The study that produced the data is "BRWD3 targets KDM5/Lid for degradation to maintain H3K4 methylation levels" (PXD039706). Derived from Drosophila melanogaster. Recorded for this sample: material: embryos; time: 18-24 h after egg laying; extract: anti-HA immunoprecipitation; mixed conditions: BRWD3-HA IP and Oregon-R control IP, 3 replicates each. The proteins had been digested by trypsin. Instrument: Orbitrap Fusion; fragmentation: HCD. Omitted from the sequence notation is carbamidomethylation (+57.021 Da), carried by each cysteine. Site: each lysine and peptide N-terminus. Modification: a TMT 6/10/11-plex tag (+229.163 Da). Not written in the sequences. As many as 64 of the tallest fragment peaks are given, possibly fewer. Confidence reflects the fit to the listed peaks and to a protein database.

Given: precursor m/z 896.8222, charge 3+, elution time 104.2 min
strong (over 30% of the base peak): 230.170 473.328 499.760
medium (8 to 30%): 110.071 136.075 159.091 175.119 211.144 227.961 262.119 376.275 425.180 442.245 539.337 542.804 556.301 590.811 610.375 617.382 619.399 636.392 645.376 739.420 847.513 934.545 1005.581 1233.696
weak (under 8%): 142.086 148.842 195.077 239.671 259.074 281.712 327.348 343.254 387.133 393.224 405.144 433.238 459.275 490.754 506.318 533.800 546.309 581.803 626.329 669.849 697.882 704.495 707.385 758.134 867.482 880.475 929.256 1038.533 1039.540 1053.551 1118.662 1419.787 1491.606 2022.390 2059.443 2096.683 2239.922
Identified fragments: 230.17 cleaved tag; 1005.58 b7+; 376.28 y1+; 159.09 imm. W; 539.34 y2+; 610.38 y3+; 847.51 b5+; 934.55 b6+; 136.08 imm. Y; 739.42 y4+; 619.40 b3+; 506.32 b2+; 1118.66 b8+; 1053.55 y6+; 405.14 QM[Oxidation]E internal; 867.48 y5+; 343.25 b1+; 387.13 QM[Oxidation]E-H2O internal
Potential peptides:
- LYLLDSAIQM[Oxidation]ELWQEAYK, 90%
Modifications: oxidation on M10
Theoretical neutral mass: 2687.4286 Da
Intensity explained: 31%
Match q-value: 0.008
Neutral mass: 2687.445 Da